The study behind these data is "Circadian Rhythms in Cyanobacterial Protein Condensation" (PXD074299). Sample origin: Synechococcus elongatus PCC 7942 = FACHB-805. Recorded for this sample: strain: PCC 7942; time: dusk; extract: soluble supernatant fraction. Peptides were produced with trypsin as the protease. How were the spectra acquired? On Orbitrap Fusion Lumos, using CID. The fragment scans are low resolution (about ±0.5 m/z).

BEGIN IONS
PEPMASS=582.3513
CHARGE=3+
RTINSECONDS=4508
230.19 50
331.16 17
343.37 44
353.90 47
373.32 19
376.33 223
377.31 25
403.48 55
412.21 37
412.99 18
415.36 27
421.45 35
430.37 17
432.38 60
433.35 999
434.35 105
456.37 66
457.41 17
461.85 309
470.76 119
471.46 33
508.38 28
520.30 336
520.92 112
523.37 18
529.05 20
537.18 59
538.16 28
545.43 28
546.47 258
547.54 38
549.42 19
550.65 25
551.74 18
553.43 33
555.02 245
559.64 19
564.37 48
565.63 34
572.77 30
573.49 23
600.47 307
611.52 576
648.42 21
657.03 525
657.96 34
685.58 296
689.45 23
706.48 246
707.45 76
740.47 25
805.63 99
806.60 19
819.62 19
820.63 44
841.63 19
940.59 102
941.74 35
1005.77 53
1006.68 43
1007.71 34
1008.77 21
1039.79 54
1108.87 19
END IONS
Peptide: [+229.1629]-VPSNITVVC[+57.0215]LGK[+229.1629] [high, 99%]
Error: -0.1 ppm | Protein's organism: Synechococcus elongatus | Neutral mass: 1744.032 Da | Residues whose order the peaks leave open: V1-I5
Identified fragments: y2 (433.35); b10++ (657.03); b8++ (520.30); b7-H2O++ (461.85); b9++ (600.47); b11++ (685.58); y3 (546.47); y4 (706.48); y1 (376.33); b7++ (470.76); y2 isotope (434.35); b7 (940.59); y5 (805.63); y4 isotope (707.45); y5++ (403.48); b8 (1039.79); y7 (1005.77); y4++ (353.90); y7 isotope (1006.68); y3 isotope (547.54); b7 isotope (941.74); b6++ (421.45); y2-H2O (415.36); b5 (740.47); y1 isotope (377.31); y4-NH3 (689.45); y5 isotope (806.60); b6 (841.63)